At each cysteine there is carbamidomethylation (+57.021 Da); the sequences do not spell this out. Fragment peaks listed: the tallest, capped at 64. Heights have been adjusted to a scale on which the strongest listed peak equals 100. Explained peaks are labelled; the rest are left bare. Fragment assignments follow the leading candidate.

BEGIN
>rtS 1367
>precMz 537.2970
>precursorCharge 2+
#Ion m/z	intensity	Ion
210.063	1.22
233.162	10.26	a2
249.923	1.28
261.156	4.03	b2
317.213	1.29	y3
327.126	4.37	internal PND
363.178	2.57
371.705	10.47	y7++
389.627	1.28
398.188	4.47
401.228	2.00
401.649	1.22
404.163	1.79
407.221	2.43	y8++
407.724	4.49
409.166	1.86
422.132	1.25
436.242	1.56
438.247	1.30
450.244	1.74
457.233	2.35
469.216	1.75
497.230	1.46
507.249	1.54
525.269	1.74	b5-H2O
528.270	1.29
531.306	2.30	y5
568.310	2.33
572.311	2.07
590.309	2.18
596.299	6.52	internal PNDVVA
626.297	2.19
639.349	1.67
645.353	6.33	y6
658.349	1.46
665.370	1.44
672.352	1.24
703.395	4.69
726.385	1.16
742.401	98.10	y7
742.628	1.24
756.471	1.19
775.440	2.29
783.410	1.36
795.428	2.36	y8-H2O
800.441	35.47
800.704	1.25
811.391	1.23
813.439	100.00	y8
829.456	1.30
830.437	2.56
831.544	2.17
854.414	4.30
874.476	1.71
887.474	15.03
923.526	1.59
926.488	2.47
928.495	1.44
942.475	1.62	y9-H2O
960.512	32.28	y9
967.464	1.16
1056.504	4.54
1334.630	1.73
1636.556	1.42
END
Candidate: IFAPNDVVAK
Confidence: 0.99
Other possibilities: none in contention
Modifications: none
Calculated mass: 1072.5917 Da
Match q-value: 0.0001
Protein match: Large ribosomal subunit protein eL20 domain-containing protein (PDIGIT_LOCUS12801, A0A9W4UMW8)
Location: 97-106
Taxon: Periconia digitata
Measured neutral mass: 1072.579 Da
Order not shown by the fragments: D6-V7, V8-K10

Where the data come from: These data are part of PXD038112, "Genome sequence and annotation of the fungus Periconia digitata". Organism: Periconia digitata. Recorded for this sample: strain: Y3 (CNCM I-4278); material: mycelium. Proteins were digested with trypsin. Source instrument: timsTOF Pro.